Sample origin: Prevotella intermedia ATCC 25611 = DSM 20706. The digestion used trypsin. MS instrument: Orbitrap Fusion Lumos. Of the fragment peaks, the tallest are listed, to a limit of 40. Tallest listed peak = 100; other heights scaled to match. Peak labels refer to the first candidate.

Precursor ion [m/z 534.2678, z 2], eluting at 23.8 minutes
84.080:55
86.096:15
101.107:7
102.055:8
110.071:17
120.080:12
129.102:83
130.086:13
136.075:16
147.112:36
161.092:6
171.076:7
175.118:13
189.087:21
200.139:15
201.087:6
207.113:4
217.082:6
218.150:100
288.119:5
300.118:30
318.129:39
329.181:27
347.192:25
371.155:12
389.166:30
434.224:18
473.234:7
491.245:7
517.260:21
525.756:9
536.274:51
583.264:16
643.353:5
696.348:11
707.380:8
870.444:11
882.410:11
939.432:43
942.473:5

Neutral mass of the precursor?
1066.521 Da, where the mass equals 2 times (m/z − 1.00728).

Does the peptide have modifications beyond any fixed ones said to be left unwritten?
None to report.

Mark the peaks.
| m/z | ion |
|---|---|
| 175.118 | y1 +R |
| 583.264 | y5 |
| 696.348 | y6 +L |
| 882.410 | y8 +GE |
| 939.432 | y9 +G |
| 101.107 | a1 |
| 525.756 | prec-NH3^2+ |
| 84.080 | imm. K-NH3 |
| 86.096 | imm. L/I |
| 102.055 | imm. E |
| 136.075 | imm. Y |

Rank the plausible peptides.
- KGGELGYMGR | 0.99